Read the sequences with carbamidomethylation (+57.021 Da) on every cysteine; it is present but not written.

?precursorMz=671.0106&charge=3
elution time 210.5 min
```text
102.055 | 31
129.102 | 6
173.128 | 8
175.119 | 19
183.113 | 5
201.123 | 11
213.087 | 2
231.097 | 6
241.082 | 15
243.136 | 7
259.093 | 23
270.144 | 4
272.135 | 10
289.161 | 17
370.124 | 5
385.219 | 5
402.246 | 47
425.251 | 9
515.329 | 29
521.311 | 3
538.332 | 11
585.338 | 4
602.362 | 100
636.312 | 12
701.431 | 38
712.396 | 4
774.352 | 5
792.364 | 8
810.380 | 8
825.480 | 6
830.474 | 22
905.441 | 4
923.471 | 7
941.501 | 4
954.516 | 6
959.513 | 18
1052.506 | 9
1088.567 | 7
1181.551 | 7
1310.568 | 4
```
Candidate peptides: {"KNS[+79.9663]LISSLEEEVSILNR": "98%"}
Monoisotopic mass: 2010.0035 Da
Matched intensity: 93%
Bonds covered: 11 of 16
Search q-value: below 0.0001
Protein: Nuclear mitotic apparatus protein 1 (NUMA1, Q14980)
Location: 1223-1239
Identified fragments:
m/z 602.362: y5
m/z 402.246: y3
m/z 701.431: y6
m/z 102.055: E immonium
m/z 515.329: y4
m/z 259.093: int. EE
m/z 830.474: y7
m/z 175.119: y1
m/z 959.513: y8
m/z 289.161: y2
m/z 241.082: int. EE-H2O
m/z 636.312: b5
m/z 538.332: b5-H3PO4
m/z 201.123: int. IS
m/z 272.135: y2-NH3
m/z 425.251: b4-H3PO4
m/z 1052.506: b9
m/z 792.364: b7-H2O
m/z 173.128: int. IS-CO
m/z 810.380: b7
m/z 923.471: b8
m/z 1088.567: y9
m/z 1181.551: b10
m/z 954.516: b9-H3PO4
m/z 825.480: b8-H3PO4
m/z 231.097: int. EE-CO
m/z 385.219: y3-NH3
m/z 183.113: int. IS-H2O
m/z 905.441: b8-H2O
m/z 585.338: y5-NH3
m/z 941.501: y8-H2O
m/z 712.396: b7-H3PO4

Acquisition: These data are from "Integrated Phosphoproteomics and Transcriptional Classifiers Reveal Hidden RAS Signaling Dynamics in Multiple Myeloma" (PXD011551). In terms of species, the sample is from Homo sapiens. Conditions of this sample: health: multiple myeloma; strain: MM.1S; extract: phosphopeptide enrichment (Fe3+-IMAC). Proteolysis: trypsin. Instrument = Q Exactive Plus; fragmentation = HCD.